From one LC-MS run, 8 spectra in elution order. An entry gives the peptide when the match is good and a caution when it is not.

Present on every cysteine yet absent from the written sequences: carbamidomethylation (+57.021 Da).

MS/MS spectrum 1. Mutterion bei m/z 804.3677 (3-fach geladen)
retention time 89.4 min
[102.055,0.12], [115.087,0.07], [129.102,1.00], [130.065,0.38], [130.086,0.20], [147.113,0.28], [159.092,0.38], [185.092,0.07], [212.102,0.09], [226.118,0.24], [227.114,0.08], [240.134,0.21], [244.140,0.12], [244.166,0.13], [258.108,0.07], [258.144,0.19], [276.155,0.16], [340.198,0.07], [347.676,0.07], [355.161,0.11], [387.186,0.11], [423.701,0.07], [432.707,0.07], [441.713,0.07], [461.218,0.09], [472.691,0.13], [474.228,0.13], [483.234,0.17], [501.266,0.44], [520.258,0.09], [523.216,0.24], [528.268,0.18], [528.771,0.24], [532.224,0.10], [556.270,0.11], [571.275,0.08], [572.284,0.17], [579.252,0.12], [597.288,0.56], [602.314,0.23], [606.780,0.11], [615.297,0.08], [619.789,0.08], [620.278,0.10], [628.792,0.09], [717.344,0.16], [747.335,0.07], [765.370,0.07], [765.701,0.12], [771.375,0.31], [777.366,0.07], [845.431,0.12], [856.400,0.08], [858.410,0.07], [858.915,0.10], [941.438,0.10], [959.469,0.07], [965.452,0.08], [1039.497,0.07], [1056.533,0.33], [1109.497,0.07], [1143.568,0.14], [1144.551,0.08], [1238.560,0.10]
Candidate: SRFHS(ph)PSTTWSPNKDTPQEK with an M+1 precursor
Match confidence: probable, 90%
Other candidates: SRFHSPS(ph)TTWSPNKDTPQEK with an M+1 precursor - outside chance, 5%
The site of the modification is ambiguous.
Molecular formula: C101H153N30O37P
Calculated mass: 2409.0751 Da
Intensity explained: 70%
Species: Homo sapiens
Residues the ladder does not order: S1-R2, F3-H4, P6-W10, P17-Q18
Matched peaks under the best match: y(1) (147.11); y(2) (276.16); y(4) (501.27); y(5) (602.31); y(6) (717.34); y(7) (845.43); y(8) (959.47); y(9) (1056.53); y(9)^2+ (528.77); y(10) (1143.57); y(10)^2+ (572.28); y(15)^2+ (858.41); b(2) (244.14); b(4) (528.27); y(1)-H2O (129.10); y(1)-NH3 (130.09); y(2)-H2O (258.14); y(3)-NH3 (387.19); y(9)-NH3 (1039.50); y(9)-NH3^2+ (520.26); b(2)-NH3 (227.11); b(5)-H3PO4 (597.29); b(6)-H3PO4^2+ (347.68); b(8)-H3PO4^2+ (441.71); b(9)-H2O^2+ (532.22); b(11)-H3PO4^2+ (628.79); parent-H3PO4^3+ (771.38); internal PS (185.09); internal PN (212.10); internal PQ (226.12); internal QE (258.11); internal PNK (340.20); internal PQE (355.16); internal PNKDT (556.27); imm. E (102.06); imm. W (159.09); y(15)^2+ M+1 (858.92)

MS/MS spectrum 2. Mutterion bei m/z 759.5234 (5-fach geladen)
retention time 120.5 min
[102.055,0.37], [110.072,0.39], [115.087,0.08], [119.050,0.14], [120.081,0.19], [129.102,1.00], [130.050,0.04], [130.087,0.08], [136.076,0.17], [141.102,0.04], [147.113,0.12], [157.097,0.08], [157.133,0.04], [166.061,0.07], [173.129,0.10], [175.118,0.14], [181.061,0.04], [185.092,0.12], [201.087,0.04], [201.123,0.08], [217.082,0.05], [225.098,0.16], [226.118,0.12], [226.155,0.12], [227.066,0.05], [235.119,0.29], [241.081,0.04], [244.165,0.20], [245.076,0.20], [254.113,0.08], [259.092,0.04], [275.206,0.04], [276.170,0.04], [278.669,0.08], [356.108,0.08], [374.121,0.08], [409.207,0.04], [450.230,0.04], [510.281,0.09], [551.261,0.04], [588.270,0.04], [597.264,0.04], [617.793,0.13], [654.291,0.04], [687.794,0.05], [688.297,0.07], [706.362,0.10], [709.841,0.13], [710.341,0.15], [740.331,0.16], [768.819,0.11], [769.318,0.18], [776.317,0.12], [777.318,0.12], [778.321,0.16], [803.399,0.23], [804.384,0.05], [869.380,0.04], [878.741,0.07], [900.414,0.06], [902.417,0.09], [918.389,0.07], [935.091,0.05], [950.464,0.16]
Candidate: FKPHPSNMMSKLS(ph)SEDEEEDEAEDDQSEASGKK with an M+2 precursor
Match confidence: outside chance, 10%
Other candidates: FKPHPSNMMSKLSSEDEEEDEAEDDQSEAS(ph)GKK with an M+2 precursor - outside chance, 10%; FKPHPSNMMSKLSS(ph)EDEEEDEAEDDQSEASGKK with an M+2 precursor - outside chance, 10%; FKPHPSNMMS(ph)KLSSEDEEEDEAEDDQSEASGKK with an M+2 precursor - outside chance, 10%
The site of the modification is ambiguous.
Matched peaks under the best match: y(1) (147.11); y(2) (275.21); y(11)^2+ (597.26); b(2) (276.17); b(4) (510.28); y(1)-H2O (129.10); y(1)-NH3 (130.09); y(8)-NH3^2+ (409.21); y(13)-H2O^2+ (688.30); imm. E (102.06); imm. H (110.07); imm. F (120.08)

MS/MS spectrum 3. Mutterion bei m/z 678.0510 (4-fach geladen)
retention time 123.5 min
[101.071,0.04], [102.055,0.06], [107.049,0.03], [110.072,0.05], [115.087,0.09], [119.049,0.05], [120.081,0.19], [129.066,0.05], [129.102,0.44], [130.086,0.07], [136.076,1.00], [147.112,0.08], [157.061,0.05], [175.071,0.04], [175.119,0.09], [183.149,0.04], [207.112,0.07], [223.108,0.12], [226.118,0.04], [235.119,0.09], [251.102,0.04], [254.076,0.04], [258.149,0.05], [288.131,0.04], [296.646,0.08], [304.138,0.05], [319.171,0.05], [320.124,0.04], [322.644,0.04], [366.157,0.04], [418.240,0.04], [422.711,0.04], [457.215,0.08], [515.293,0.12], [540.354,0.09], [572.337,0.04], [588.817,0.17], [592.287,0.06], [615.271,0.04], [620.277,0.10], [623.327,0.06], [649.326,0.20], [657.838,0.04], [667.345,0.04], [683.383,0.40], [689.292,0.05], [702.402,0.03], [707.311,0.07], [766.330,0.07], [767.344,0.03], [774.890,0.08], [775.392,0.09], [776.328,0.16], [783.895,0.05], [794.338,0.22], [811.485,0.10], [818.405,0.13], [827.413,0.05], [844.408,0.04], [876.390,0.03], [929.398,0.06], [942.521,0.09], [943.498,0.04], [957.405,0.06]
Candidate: GRENYSSYSSFSS(ph)PHMKPAPVGSR with an M+1 precursor
Match confidence: probable, 90%
Molecular formula: C113H171N34O40PS
Calculated mass: 2707.1850 Da
Intensity explained: 63%
Species: Homo sapiens
Residues the ladder does not order: G1-N4, S9-S13, P14-H15, P18-A19, G22-S23
Matched peaks: y(1) (175.12); y(3) (319.17); y(4) (418.24); y(5) (515.29); y(5)^2+ (258.15); y(7) (683.38); y(8) (811.49); y(9) (942.52); y(11)^2+ (588.82); y(16)^2+ (876.39); b(4) (457.22); b(5) (620.28); b(6) (707.31); b(7) (794.34); b(8) (957.41); y(12)-H3PO4^2+ (623.33); y(15)-H3PO4^2+ (783.90); y(16)-H3PO4^2+ (827.41); b(6)-H2O (689.29); b(7)-H2O (776.33); b(14)-H3PO4^2+ (766.33); a(5) (592.29); internal SS-H2O (157.06); internal SS (175.07); internal YS-CO (223.11); internal PH (235.12); internal YS (251.10); internal PHM (366.16); imm. E (102.06); imm. H (110.07); imm. F (120.08); imm. Y (136.08)

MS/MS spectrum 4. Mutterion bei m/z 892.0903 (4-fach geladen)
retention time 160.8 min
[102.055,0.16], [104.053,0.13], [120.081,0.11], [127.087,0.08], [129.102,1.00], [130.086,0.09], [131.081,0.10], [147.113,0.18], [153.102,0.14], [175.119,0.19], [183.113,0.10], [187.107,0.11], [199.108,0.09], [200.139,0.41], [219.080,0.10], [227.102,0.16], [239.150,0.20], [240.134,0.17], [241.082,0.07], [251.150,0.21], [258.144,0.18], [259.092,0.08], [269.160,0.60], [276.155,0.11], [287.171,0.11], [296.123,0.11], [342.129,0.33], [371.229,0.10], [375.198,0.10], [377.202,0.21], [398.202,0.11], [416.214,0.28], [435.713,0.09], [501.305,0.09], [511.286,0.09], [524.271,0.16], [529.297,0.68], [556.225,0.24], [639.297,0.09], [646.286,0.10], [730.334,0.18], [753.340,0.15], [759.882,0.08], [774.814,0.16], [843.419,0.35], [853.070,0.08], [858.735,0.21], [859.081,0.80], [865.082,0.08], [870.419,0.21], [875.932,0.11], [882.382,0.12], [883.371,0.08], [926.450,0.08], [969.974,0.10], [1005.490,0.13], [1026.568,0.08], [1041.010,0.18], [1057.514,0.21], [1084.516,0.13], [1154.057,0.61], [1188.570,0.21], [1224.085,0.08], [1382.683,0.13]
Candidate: SAKEIPEDVDMEEEKES(ph)EDS(ph)DEENDFTEK with an M+2 precursor
Match confidence: probable, 90%
Molecular formula: C138H213N33O71P2S
Calculated mass: 3562.3267 Da
Intensity explained: 48%
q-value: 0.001
Species: Homo sapiens
Residues the ladder does not order: S1-K3, P6-D8, V9-D10, M11-E22
Matched peaks: y(1) (147.11); y(2) (276.16); y(3) (377.20); y(4) (524.27); y(5) (639.30); y(6) (753.34); y(7) (882.38); b(3) (287.17); b(4) (416.21); b(5) (529.30); b(8) (870.42); b(8)^2+ (435.71); b(10) (1084.52); y(1)-H2O (129.10); y(1)-NH3 (130.09); y(2)-H2O (258.14); b(3)-H2O (269.16); b(4)-H2O (398.20); b(5)-H2O (511.29); a(2) (131.08); a(5) (501.31); internal PED (342.13); internal KEI (371.23); internal PEDVD (556.23); imm. E (102.06); imm. M (104.05); imm. F (120.08)

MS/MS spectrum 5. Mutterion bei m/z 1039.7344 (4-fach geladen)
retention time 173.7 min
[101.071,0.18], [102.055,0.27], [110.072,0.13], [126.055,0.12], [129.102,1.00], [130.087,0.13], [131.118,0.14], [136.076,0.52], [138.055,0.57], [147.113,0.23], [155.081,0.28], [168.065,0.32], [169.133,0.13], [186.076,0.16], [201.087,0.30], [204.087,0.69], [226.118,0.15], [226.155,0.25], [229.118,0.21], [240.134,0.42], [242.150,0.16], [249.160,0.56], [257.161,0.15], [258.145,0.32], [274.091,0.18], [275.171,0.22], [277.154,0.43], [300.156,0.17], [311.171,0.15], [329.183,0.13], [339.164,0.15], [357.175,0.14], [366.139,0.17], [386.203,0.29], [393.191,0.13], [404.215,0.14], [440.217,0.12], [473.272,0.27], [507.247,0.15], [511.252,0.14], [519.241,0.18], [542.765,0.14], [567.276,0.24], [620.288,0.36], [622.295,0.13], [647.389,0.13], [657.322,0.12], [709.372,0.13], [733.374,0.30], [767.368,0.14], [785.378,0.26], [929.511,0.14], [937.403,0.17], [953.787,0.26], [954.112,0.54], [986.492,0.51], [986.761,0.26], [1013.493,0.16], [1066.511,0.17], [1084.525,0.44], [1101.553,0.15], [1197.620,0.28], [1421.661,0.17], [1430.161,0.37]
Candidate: EKAEAQQVEALPGPS(ph)LDQWHRSAGEEEDGPVLTDEQK with an M+2 precursor
Match confidence: uncertain, 55%
Other candidates: EKAEAQQVEALPGPSLDQWHRS(ph)AGEEEDGPVLTDEQK with an M+2 precursor - outside chance, 35%
The site of the modification is ambiguous.
Species: Homo sapiens
Matched peaks under the best match: y(1) (147.11); y(2) (275.17); y(3) (404.22); y(4) (519.24); y(5) (620.29); y(6) (733.37); y(10) (1101.55); b(2) (258.15); b(3) (329.18); b(6) (657.32); b(7) (785.38); b(7)^2+ (393.19); b(9) (1013.49); b(9)^2+ (507.25); b(10) (1084.53); b(10)^2+ (542.77); b(11) (1197.62); y(1)-H2O (129.10); y(1)-NH3 (130.09); y(2)-H2O (257.16); y(3)-H2O (386.20); y(26)-H3PO4^2+ (1430.16); b(2)-H2O (240.13); b(3)-H2O (311.17); b(4)-H2O (440.22); b(5)-H2O (511.25); b(7)-H2O (767.37); b(10)-H2O (1066.51); a(1) (102.06); internal VEA (300.16); internal QVE-H2O (339.16); internal QVE (357.18); internal WHRS (567.28); imm. Q (101.07); imm. H (110.07)

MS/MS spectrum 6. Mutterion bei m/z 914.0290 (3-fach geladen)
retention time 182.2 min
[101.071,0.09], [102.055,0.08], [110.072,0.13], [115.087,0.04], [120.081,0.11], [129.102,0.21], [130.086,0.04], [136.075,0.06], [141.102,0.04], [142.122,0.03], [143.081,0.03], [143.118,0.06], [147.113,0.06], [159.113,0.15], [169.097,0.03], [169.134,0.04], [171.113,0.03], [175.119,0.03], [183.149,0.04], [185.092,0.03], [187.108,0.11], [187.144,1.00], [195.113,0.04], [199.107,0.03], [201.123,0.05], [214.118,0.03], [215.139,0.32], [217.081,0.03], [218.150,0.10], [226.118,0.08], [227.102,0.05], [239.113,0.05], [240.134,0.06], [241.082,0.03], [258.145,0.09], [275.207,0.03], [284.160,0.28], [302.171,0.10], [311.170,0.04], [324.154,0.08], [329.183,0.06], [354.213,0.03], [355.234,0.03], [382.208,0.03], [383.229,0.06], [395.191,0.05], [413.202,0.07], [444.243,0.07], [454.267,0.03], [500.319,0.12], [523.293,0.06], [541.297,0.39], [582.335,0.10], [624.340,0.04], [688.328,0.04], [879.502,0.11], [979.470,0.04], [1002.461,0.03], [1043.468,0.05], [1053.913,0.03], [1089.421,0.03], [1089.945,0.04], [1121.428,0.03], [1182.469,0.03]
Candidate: unknown

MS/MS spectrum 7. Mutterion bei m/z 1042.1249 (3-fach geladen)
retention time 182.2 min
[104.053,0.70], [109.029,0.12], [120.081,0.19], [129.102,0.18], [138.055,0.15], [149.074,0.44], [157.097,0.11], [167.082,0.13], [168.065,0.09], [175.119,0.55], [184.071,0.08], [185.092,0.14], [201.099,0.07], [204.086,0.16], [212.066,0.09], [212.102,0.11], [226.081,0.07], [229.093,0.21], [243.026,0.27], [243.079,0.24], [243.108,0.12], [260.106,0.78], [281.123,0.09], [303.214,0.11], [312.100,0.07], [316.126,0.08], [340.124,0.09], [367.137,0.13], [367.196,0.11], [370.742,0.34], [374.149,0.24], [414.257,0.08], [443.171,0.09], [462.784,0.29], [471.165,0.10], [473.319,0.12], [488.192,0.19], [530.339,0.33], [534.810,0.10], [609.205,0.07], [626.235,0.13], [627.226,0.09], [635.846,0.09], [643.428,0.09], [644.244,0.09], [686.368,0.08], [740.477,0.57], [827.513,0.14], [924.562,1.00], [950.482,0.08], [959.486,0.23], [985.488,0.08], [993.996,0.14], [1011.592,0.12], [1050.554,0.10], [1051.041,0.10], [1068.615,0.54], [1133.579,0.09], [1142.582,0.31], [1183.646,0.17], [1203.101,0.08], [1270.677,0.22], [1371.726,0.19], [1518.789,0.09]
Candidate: MQNNSS(ph)PSIS(ph)PNTSFTSDGSPSPLGGIKR with an M+1 precursor
Match confidence: probable, 85%
Other candidates: MQNNS(ph)SPSIS(ph)PNTSFTSDGSPSPLGGIKR with an M+1 precursor - outside chance, 10%
The site of the modification is ambiguous.
Molecular formula: C123H201N37O52P2S
Calculated mass: 3122.3417 Da
Intensity explained: 76%
Species: Homo sapiens
Residues the ladder does not order: M1-Q2, S5-S10, P11-S14, G26-I27
Matched peaks under the best match: y(1) (175.12); y(2) (303.21); y(4) (473.32); y(5) (530.34); y(6) (643.43); y(7) (740.48); y(7)^2+ (370.74); y(8) (827.51); y(8)^2+ (414.26); y(9) (924.56); y(9)^2+ (462.78); y(10) (1011.59); y(11) (1068.62); y(11)^2+ (534.81); y(12) (1183.65); y(13) (1270.68); y(13)^2+ (635.85); y(14) (1371.73); y(14)^2+ (686.37); y(15) (1518.79); y(19)^2+ (959.49); b(2) (260.11); b(3) (374.15); b(4) (488.19); y(19)-H2O^2+ (950.48); y(20)-H3PO4^2+ (994.00); y(23)-H3PO4^2+ (1142.58); b(2)-NH3 (243.08); b(4)-NH3 (471.17); b(6)-H3PO4 (644.24); internal PS-CO (157.10); internal PS-H2O (167.08); internal PS (185.09); internal NN-CO (201.10); internal PN (212.10); internal NN (229.09); internal QN (243.11); internal NNS (316.13); imm. M (104.05); imm. F (120.08)

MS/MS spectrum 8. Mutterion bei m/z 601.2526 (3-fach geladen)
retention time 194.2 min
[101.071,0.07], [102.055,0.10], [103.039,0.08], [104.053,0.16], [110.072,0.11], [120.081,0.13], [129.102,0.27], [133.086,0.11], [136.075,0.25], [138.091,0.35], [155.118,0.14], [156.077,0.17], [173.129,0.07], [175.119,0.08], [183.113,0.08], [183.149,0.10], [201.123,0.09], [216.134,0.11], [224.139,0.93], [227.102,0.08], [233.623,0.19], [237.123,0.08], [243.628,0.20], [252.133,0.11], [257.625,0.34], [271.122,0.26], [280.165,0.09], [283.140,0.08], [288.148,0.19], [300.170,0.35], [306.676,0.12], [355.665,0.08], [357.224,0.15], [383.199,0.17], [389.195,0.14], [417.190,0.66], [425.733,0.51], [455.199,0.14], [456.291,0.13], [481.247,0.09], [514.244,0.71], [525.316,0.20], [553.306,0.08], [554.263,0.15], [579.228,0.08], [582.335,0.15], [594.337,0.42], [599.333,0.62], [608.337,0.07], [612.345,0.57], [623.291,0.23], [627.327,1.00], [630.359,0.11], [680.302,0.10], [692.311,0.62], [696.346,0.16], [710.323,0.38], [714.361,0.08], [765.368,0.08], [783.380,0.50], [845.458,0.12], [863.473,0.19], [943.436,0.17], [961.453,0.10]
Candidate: MREPLSS(ph)ISS(ph)VRS(ph)I
Match confidence: favoured, 80%
Other candidates: MREPLSS(ph)IS(ph)SVRS(ph)I - outside chance, 10%; MREPLS(ph)SISS(ph)VRS(ph)I - outside chance, 5%
The site of the modification is ambiguous.
Species: Homo sapiens
Matched peaks under the best match: y(3) (455.20); y(4) (554.26); b(2) (288.15); b(3) (417.19); b(4) (514.24); b(4)^2+ (257.63); b(5) (627.33); b(6) (714.36); y(2)-H3PO4 (201.12); y(3)-H3PO4 (357.22); y(4)-H3PO4 (456.29); y(5)-H3PO4 (623.29); y(6)-H3PO4 (710.32); y(6)-H3PO4^2+ (355.67); b(2)-NH3 (271.12); b(6)-H2O (696.35); b(7)-H3PO4 (783.38); a(3) (389.20); a(5) (599.33); internal REP (383.20); imm. E (102.06); imm. M (104.05)

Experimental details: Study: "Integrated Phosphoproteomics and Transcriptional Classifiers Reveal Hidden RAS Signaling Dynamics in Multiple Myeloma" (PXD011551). Taxonomy: Homo sapiens. The sample: health: multiple myeloma; strain: AMO-1; extract: phosphopeptide enrichment (Fe3+-IMAC). Proteins were digested with trypsin. Mass spectrometer: Q Exactive Plus. Fragmentation method: HCD.